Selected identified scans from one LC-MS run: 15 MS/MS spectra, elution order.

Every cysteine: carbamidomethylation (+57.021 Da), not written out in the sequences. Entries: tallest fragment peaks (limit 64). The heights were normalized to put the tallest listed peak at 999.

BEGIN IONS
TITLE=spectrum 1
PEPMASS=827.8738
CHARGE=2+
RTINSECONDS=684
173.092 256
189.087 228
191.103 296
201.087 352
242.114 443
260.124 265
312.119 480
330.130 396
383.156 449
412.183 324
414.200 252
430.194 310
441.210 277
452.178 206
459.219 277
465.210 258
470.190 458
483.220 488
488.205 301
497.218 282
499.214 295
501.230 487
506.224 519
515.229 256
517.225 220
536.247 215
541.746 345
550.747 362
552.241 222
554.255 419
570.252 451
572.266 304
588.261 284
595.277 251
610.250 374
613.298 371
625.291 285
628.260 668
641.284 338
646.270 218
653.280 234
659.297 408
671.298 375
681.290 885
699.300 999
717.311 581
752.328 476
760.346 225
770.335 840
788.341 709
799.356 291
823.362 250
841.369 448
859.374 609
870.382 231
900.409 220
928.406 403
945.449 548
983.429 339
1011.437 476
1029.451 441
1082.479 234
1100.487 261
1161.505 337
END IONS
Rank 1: EAEASGTAAASTASTASTA (prob. 90%)
Fragment assignments: y2 at 191.103 | b2 at 201.087 | b3 at 330.130 | b5 at 488.205 | b7 at 646.270 | b8 at 717.311 | b9 at 788.341 | b10 at 859.374 | y3-18 at 260.124 | b3-18 at 312.119 | b4-18 at 383.156 | b5-18 at 470.190 | b7-18 at 628.260 | b8-18 at 699.300 | b9-18 at 770.335 | b10-18 at 841.369 | b11-18 at 928.406 | b12-18 at 1029.451 | b13-18 at 1100.487 | a2 at 173.092 | a9 at 760.346

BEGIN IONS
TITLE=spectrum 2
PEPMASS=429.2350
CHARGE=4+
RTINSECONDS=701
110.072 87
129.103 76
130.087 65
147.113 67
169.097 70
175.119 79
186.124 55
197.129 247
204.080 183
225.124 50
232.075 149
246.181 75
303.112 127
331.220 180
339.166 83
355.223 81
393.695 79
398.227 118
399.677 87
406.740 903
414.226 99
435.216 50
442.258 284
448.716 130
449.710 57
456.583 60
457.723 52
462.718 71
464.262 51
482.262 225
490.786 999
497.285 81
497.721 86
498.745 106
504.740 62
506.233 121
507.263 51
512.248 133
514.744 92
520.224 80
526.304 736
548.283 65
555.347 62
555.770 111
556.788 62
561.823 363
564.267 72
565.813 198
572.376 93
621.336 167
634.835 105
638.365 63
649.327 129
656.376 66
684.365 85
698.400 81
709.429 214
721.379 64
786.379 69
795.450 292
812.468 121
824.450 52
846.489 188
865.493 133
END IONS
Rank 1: ELNVQHFHHQVVVK (prob. 99%)
Fragment assignments: y1 at 147.113 | y2 at 246.181 | y5 at 572.376 | y6 at 709.429 | y6^2+ at 355.223 | y7 at 846.489 | y8^2+ at 497.285 | y9^2+ at 565.813 | y1-18 at 129.103 | y1-17 at 130.087 | y5-17 at 555.347 | y10-17^2+ at 621.336 | b2-18 at 225.124 | b3-18 at 339.166 | immonium H at 110.072

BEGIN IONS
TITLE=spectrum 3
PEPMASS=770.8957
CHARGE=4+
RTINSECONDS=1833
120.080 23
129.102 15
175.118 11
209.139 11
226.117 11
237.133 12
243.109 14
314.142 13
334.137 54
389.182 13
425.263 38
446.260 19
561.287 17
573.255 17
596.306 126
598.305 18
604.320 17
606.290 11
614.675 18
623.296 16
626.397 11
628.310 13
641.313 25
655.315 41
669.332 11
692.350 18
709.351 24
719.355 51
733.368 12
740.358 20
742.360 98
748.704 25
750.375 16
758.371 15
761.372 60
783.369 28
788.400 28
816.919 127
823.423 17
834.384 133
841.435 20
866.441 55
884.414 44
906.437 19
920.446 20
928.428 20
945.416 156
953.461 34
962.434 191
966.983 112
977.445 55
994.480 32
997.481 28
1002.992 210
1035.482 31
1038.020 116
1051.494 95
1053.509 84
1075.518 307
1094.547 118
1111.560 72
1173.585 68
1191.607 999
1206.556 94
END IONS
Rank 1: LSTAATAATAFAANSVGGQAKPPLTGEGDHLR (prob. 90%)
Fragment assignments: y1 at 175.118 | y3 at 425.263 | y7 at 783.369 | y8 at 884.414 | y9 at 997.481 | y10 at 1094.547 | y11 at 1191.607 | y11^2+ at 596.306 | y16^2+ at 816.919 | y17^2+ at 866.441 | y19^2+ at 966.983 | y21^2+ at 1038.020 | y21^3+ at 692.350 | y22^2+ at 1111.560 | b9 at 788.400 | y11-18 at 1173.585 | b7-18 at 598.305 | b10-18 at 841.435 | GGQ internal at 243.109 | GGQA internal at 314.142 | immonium F at 120.080
Probable second peptide in the scan: GEFMLQDSADAIDK, charge 2, m/z 770.35; its peaks: b3 at 334.137 | y4 at 446.260 | y7 at 719.355 | y9 at 962.434 | y10 at 1075.518 | y11 at 1206.556

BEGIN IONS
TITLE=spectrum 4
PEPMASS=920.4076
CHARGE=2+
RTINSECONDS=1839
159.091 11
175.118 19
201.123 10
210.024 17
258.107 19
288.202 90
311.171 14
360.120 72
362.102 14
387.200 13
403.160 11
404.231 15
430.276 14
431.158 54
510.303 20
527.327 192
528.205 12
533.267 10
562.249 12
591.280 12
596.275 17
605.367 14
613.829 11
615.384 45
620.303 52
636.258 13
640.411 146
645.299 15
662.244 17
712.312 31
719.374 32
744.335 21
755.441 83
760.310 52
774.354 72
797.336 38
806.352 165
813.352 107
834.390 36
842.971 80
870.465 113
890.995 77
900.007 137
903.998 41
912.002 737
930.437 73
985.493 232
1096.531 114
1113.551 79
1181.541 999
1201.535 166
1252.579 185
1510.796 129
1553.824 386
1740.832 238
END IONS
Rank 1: EVPDM(ox)APSYDVSEWAK (prob. 99%)
Fragment assignments: y3 at 404.231 | y4 at 533.267 | y5 at 620.303 | y6 at 719.374 | y7 at 834.390 | y10 at 1181.541 | y10^2+ at 591.280 | y11 at 1252.579 | y14^2+ at 806.352 | y3-17 at 387.200 | y14-64^2+ at 774.354 | y14-18^2+ at 797.336 | a2 at 201.123 | PDM(ox) internal at 360.120 | SEW internal at 403.160 | PDM(ox)A internal at 431.158 | PSYDV internal at 562.249 | immonium W at 159.091

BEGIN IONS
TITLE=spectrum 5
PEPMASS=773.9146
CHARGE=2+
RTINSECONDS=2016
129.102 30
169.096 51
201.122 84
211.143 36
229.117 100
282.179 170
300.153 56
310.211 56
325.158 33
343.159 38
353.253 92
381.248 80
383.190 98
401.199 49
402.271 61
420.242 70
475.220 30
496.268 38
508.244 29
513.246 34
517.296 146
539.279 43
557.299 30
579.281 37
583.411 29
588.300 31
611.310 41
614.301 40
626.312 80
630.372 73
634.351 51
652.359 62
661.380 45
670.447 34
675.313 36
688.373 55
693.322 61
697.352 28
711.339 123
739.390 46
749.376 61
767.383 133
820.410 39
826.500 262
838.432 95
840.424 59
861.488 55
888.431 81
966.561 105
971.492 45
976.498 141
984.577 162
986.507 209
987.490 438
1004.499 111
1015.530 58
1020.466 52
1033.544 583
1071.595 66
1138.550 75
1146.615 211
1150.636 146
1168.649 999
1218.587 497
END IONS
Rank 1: DLATIGDTVQITATK (prob. 99%)
Fragment assignments: y4 at 420.242 | y6 at 661.380 | y8 at 861.488 | y10 at 1033.544 | y11 at 1146.615 | b2 at 229.117 | b3 at 300.153 | b4 at 401.199 | y1-18 at 129.102 | y10-18 at 1015.530 | b4-18 at 383.190 | b5-18 at 496.268 | a2 at 201.122

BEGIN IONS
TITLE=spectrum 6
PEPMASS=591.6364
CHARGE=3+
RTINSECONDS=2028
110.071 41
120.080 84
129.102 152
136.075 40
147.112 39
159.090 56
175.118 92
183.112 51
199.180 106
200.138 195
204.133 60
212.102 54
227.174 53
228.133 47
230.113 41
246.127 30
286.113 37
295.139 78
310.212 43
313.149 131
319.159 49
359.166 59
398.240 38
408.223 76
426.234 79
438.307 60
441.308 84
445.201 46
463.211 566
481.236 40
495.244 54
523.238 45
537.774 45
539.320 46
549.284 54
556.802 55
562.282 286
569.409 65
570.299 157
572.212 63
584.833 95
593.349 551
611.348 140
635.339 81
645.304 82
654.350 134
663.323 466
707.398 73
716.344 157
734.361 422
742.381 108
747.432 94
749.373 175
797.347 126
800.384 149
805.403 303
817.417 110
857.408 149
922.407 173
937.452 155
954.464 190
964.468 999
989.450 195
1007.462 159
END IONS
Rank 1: NLPNTIIDSAATVGSDGK (prob. 98%)
Fragment assignments: y1 at 147.112 | y2 at 204.133 | y3 at 319.159 | y5 at 463.211 | y6 at 562.282 | y7 at 663.323 | y8 at 734.361 | y9 at 805.403 | y11 at 1007.462 | b2 at 228.133 | y1-18 at 129.102 | y5-18 at 445.201 | y8-18 at 716.344 | y11-18 at 989.450 | b6-18 at 635.339 | a2 at 200.138 | SAA-18 internal at 212.102 | SAA internal at 230.113 | PNT-18 internal at 295.139 | PNT internal at 313.149 | LPNT internal at 426.234 | PNTII internal at 539.320

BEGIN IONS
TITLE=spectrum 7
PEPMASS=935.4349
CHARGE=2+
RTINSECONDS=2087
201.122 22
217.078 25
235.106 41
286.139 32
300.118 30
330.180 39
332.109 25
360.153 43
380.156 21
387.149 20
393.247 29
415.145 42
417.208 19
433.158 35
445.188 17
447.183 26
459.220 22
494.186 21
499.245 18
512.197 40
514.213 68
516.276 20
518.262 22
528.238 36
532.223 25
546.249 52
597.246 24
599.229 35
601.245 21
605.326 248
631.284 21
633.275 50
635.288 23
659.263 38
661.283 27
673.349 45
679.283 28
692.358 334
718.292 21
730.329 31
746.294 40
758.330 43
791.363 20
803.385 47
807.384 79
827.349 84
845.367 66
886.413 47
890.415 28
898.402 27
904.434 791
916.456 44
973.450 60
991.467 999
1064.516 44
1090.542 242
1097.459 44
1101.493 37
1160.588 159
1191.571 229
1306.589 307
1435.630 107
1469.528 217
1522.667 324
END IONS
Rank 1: FSISEDTVSPDSPDFVK (prob. 99%)
Fragment assignments: y3 at 393.247 | y5 at 605.326 | y6 at 692.358 | y7 at 807.384 | y8 at 904.434 | y9 at 991.467 | y10 at 1090.542 | y11 at 1191.571 | y14 at 1522.667 | b2 at 235.106 | b6 at 679.283 | y9-18 at 973.450 | b3-18 at 330.180 | b4-18 at 417.208 | b5-18 at 546.249 | b6-18 at 661.283 | SI internal at 201.122 | SPD internal at 300.118 | SED internal at 332.109 | PDF internal at 360.153 | SPDS internal at 387.149 | DSPD internal at 415.145 | ISED internal at 445.188 | SPDF internal at 447.183 | PDFV internal at 459.220 | PDSPD internal at 512.197 | PDSPDF internal at 659.263

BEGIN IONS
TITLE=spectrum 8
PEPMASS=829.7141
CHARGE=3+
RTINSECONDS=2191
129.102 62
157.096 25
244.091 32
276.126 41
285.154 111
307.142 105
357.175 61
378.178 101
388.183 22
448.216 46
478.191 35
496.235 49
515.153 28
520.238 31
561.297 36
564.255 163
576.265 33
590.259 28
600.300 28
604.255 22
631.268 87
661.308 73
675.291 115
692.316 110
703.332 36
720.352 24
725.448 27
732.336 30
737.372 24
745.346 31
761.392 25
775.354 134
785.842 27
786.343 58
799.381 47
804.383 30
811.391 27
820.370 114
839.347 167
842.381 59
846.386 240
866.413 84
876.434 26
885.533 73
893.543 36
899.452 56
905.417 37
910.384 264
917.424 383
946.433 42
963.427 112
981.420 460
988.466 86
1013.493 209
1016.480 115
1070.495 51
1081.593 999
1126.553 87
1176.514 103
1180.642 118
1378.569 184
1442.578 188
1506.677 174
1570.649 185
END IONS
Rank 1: GVQYLNEIKDSCVAAM(ox)QWACK (prob. 99%)
Fragment assignments: y2 at 307.142 | y3 at 378.178 | y4 at 564.255 | y5 at 692.316 | y6 at 839.347 | y7 at 910.384 | y8 at 981.420 | y12 at 1442.578 | y13^2+ at 785.842 | y14^2+ at 842.381 | b2 at 157.096 | b3 at 285.154 | b4 at 448.216 | b5 at 561.297 | b7 at 804.383 | y5-17 at 675.291 | y6-64 at 775.354 | y7-64 at 846.386 | y8-64 at 917.424 | y10-64 at 1176.514 | y13-64 at 1506.677 | b8-18 at 899.452 | b13-17^2+ at 745.346 | a2 at 129.102 | LNE internal at 357.175 | YLNE internal at 520.238

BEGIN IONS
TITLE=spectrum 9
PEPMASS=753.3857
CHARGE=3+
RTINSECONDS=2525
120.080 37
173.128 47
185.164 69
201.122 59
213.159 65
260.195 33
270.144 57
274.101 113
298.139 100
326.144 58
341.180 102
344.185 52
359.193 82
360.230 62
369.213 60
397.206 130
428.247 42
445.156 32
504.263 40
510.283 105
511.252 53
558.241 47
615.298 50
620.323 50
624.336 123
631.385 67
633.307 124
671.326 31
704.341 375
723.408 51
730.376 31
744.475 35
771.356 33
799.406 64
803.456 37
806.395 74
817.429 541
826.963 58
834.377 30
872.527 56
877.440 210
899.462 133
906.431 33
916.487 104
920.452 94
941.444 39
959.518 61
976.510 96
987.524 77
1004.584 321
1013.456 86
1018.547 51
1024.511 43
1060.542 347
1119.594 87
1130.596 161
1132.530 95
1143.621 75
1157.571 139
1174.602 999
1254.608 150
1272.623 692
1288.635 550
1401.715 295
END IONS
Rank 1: IVFLTSPNNPDGSVIAEEDLK (prob. 99%)
Fragment assignments: y2 at 260.195 | y4 at 504.263 | y5 at 633.307 | y6 at 704.341 | y7 at 817.429 | y8 at 916.487 | y10 at 1060.542 | y12 at 1272.623 | b2 at 213.159 | b3 at 360.230 | y5-18 at 615.298 | y7-18 at 799.406 | y8-17 at 899.462 | y11-18 at 1157.571 | y12-18 at 1254.608 | y16-17^2+ at 834.377 | y18-17^2+ at 941.444 | a2 at 185.164 | PNN internal at 326.144 | AEED internal at 445.156 | immonium F at 120.080

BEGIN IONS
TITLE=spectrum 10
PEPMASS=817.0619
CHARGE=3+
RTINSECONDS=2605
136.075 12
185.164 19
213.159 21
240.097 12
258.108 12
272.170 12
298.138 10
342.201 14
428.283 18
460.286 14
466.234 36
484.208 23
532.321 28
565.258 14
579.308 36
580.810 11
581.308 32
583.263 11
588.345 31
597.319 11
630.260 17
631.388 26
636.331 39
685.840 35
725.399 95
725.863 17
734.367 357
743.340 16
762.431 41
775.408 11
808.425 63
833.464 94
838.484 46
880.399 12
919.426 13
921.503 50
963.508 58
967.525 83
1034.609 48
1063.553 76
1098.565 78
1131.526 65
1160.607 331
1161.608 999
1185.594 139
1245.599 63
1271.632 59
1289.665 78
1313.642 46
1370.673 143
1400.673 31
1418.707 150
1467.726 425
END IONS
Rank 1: EGVDTVFAYPGGASMEIHQALTR (prob. 90%)
Fragment assignments: y4 at 460.286 | y5 at 588.345 | y6 at 725.399 | y7 at 838.484 | y8 at 967.525 | y9 at 1098.565 | y10 at 1185.594 | y12 at 1313.642 | y13 at 1370.673 | y13^2+ at 685.840 | y14 at 1467.726 | y14^2+ at 734.367 | b6-18 at 583.263 | immonium Y at 136.075

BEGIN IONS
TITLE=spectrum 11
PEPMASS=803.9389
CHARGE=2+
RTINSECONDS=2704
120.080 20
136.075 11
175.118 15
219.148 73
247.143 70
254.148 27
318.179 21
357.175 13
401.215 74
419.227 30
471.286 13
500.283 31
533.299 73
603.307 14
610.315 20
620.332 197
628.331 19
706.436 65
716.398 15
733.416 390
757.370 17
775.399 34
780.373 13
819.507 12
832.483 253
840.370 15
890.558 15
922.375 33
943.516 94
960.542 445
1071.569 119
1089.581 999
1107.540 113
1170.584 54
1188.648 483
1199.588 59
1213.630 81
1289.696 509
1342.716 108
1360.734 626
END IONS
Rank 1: FVATVEQVLSGSTLR (prob. 99%)
Fragment assignments: y1 at 175.118 | y5 at 533.299 | y6 at 620.332 | y7 at 733.416 | y8 at 832.483 | y9 at 960.542 | y10 at 1089.581 | y11 at 1188.648 | y12 at 1289.696 | y13 at 1360.734 | b2 at 247.143 | b3 at 318.179 | b4 at 419.227 | b7 at 775.399 | y6-17 at 603.307 | y9-17 at 943.516 | y10-18 at 1071.569 | y13-18 at 1342.716 | b4-18 at 401.215 | b5-18 at 500.283 | a2 at 219.148 | VEQ internal at 357.175 | immonium F at 120.080

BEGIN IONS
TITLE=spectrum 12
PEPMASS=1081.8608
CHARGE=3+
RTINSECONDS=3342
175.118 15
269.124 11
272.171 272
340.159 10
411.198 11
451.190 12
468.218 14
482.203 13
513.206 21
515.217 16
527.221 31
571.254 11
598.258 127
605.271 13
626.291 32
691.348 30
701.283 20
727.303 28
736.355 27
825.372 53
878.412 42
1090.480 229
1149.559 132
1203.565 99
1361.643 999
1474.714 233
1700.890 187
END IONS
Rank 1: EFGPNAQVWDNEGVIIIPDHYIFTTDPR (prob. 90%)
Fragment assignments: y1 at 175.118 | y2 at 272.171 | y6 at 736.355 | y9 at 1149.559 | y11 at 1361.643 | y12 at 1474.714 | y14 at 1700.890 | b5-18 at 527.221 | b6-18 at 598.258 | b7-17 at 727.303 | b8-18 at 825.372 | GPN internal at 269.124 | GPNA internal at 340.159 | PNAQ internal at 411.198 | PDHY internal at 513.206 | PDHYI internal at 626.291

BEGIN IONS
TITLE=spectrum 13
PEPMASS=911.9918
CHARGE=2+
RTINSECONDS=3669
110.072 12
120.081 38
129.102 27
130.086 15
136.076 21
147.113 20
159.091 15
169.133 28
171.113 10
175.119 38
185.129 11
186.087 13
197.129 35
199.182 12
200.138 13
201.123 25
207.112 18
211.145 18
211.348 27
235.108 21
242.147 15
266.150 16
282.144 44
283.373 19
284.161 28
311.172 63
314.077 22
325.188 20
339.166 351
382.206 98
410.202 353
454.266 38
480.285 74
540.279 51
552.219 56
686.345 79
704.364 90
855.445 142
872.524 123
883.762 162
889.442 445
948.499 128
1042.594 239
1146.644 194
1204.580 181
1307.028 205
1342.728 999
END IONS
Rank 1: (pyro)-QIGGAAPVSLTVEEVLEK (prob. 90%)
Fragment assignments: y1 at 147.113 | b3 at 282.144 | b4 at 339.166 | b5 at 410.202 | y1-18 at 129.102 | y1-17 at 130.086 | b2-18 at 207.112 | a2 at 197.129 | a4 at 311.172 | a5 at 382.206 | IG internal at 171.113 | GGA internal at 186.087 | SL internal at 201.123 | PVS-18 internal at 266.150 | PVS internal at 284.161

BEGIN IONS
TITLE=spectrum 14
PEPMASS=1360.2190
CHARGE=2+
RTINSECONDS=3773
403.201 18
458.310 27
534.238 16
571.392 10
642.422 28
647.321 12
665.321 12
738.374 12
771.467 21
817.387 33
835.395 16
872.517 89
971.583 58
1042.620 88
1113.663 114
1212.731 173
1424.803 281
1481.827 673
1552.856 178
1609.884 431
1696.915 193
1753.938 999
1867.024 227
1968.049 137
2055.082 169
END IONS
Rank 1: VAMLSYSTLGSGAGPDVAAVTEAIAIVR (prob. 99%)
Fragment assignments: y4 at 458.310 | y5 at 571.392 | y6 at 642.422 | y7 at 771.467 | y8 at 872.517 | y9 at 971.583 | y10 at 1042.620 | y11 at 1113.663 | y12 at 1212.731 | y14 at 1424.803 | y15 at 1481.827 | y16 at 1552.856 | y17 at 1609.884 | y18 at 1696.915 | y19 at 1753.938 | y20 at 1867.024 | y21 at 1968.049 | y22 at 2055.082 | b6 at 665.321 | b6-18 at 647.321 | b8-18 at 835.395 | AMLS internal at 403.201

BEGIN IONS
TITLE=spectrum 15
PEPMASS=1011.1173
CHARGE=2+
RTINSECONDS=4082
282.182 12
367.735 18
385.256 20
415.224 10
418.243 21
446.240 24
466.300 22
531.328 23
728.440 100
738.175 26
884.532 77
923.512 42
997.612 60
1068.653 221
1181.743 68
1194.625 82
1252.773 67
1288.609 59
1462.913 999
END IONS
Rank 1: GLIFGAPLAIALGVPFVPLR (prob. 90%)
Fragment assignments: y3 at 385.256 | y6 at 728.440 | y8 at 884.532 | y9 at 997.612 | y10 at 1068.653 | y11 at 1181.743 | y12 at 1252.773 | y14 at 1462.913 | APL internal at 282.182 | PLAIA internal at 466.300

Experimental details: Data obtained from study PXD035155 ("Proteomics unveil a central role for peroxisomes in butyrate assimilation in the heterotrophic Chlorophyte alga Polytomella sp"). Derived from Polytomella sp. SAG 198.80. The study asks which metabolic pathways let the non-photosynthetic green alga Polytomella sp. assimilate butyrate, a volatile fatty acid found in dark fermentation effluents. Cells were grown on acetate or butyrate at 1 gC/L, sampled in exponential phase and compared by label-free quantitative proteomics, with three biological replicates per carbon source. Sample conditions: strain: SAG 198.80; material: cells; medium: HAP medium with acetate (1 gC/L); time: exponential growth phase. Digest: trypsin. Analysis was carried out on Q Exactive HF.